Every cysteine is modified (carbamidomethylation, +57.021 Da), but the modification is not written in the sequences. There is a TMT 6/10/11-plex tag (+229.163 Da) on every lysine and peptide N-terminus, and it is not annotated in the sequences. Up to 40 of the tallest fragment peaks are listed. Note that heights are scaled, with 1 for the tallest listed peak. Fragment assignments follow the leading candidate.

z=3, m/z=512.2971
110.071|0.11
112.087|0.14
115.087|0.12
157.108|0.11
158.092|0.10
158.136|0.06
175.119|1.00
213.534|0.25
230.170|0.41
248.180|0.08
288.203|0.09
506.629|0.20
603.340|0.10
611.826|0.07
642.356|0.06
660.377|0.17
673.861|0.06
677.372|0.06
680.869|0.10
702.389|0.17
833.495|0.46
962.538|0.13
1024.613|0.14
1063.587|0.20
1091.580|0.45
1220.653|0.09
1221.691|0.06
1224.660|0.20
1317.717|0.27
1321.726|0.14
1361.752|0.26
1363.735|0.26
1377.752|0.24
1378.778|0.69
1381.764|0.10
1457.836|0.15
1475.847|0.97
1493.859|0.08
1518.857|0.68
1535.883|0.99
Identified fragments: 175.12 is y1, 833.50 is b3, 1091.58 is b5, 230.17 is cleaved tag, 1063.59 is a5, 702.39 is y5, 112.09 is Imm-R-NH3, 962.54 is b4, 157.11 is y1-H2O, 158.09 is y1-NH3
Call: MKDEELRR (prob. 0.95)
Modifications: only the fixed ones
Cleavages seen: 4 of 7
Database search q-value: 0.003
Measured neutral mass: 1533.869 Da

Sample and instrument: The sample under study is from Homo sapiens. The sample: material: esophageal biopsy; multiplexed: Barrett's esophagus, paired adjacent normal and non-Barrett's control biopsies. The proteins had been digested by trypsin. Instrument | Q Exactive HF-X. Charge deconvolution was applied to those fragments whose charge was readable.